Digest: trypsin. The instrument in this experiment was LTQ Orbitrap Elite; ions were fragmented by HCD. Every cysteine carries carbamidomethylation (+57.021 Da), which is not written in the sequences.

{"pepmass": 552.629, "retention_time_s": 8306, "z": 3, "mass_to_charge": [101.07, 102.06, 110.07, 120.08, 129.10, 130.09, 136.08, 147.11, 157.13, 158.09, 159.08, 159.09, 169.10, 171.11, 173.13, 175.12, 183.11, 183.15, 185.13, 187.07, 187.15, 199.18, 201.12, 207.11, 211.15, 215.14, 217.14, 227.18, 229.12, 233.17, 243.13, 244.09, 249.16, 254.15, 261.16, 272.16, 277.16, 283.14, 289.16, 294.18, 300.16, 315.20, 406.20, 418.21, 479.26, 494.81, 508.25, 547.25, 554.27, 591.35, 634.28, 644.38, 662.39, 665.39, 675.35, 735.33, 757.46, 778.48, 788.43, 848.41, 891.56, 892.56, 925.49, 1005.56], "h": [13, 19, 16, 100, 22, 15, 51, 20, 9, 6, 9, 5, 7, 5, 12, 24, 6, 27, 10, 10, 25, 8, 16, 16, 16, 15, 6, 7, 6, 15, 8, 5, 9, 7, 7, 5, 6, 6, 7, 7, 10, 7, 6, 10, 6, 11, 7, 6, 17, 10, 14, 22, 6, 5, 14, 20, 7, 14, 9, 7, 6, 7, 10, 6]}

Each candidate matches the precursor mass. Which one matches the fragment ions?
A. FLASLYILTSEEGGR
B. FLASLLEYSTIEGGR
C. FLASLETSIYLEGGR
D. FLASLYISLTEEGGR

A (FLASLYILTSEEGGR). Ion types: b and y; matched: 8 for A, 4 for B, 4 for C and 6 for D.

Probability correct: 99%
Annotated peaks:
ion	m/z
immonium E	102.06
immonium F	120.08
immonium Y	136.08
y1-NH3	158.09
y1	175.12
a2	233.17
internal EGG	244.09
internal LAS-H2O	254.15
b2	261.16
internal LAS	272.16
y3	289.16
y4	418.21
y5	547.25
y10-NH3^2	554.27
y6	634.28
y7	735.33
y8	848.41